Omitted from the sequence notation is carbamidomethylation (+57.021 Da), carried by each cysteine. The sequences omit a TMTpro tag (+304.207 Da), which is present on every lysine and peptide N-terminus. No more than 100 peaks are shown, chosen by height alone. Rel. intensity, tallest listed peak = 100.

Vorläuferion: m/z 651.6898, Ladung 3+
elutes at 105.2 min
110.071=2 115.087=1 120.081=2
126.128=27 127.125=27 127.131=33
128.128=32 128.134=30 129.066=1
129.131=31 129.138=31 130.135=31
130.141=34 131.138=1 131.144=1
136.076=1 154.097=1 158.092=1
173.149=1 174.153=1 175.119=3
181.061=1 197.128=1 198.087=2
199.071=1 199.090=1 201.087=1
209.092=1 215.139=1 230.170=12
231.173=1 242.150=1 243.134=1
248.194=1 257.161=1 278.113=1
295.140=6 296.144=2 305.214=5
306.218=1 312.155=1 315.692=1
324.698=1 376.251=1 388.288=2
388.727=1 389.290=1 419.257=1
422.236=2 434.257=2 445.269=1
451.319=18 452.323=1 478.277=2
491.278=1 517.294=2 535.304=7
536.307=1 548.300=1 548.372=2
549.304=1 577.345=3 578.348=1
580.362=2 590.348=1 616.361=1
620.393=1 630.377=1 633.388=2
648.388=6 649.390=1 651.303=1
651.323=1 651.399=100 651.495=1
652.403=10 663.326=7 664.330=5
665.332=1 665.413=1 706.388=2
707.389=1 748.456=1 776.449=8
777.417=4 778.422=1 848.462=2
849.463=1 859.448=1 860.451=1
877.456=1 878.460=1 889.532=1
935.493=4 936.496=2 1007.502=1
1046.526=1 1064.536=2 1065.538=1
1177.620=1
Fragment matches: 175.12 y1, 478.28 y4, 577.35 y5, 706.39 y6, 848.46 y8, 935.49 y9, 1064.54 y10, 1177.62 y11, 434.26 b1, 535.30 b2, 648.39 b3, 776.45 b4, 889.53 b5, 158.09 y1-NH3, 257.16 y2-NH3, 1046.53 y10-H2O, 517.29 b2-H2O, 630.38 b3-H2O, 620.39 a3, 748.46 a4, 120.08 immonium F, 305.21 whole tag, 126.13 reporter, 127.13 reporter, 127.13 reporter, 128.13 reporter, 128.13 reporter, 129.13 reporter, 129.14 reporter, 130.14 reporter, 130.14 reporter, 131.14 reporter, 131.14 reporter, 306.22 whole tag isotope, 536.31 b2 isotope, 578.35 y5 isotope, 649.39 b3 isotope, 707.39 y6 isotope, 849.46 y8 isotope, 936.50 y9 isotope, 1065.54 y10 isotope
Rank 1: ETLQLESAAEVGFVR
Confidence in the match: 0.99
Modified residues: only the fixed ones; Chemical formula: C80[13C]7H142N20[15N]2O28; Matched intensity: 62%; Bond coverage: 11 of 14; Protein match: DNA mismatch repair protein Msh2 (MSH2, P43246); Protein positions: 7-21; Protein's organism: Homo sapiens; Order taken from the database: G12-V14

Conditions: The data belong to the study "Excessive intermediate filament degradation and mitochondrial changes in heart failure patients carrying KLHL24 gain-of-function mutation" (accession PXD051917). Sample from Homo sapiens. The digestion used trypsin. Setup: Orbitrap Exploris 480, HCD.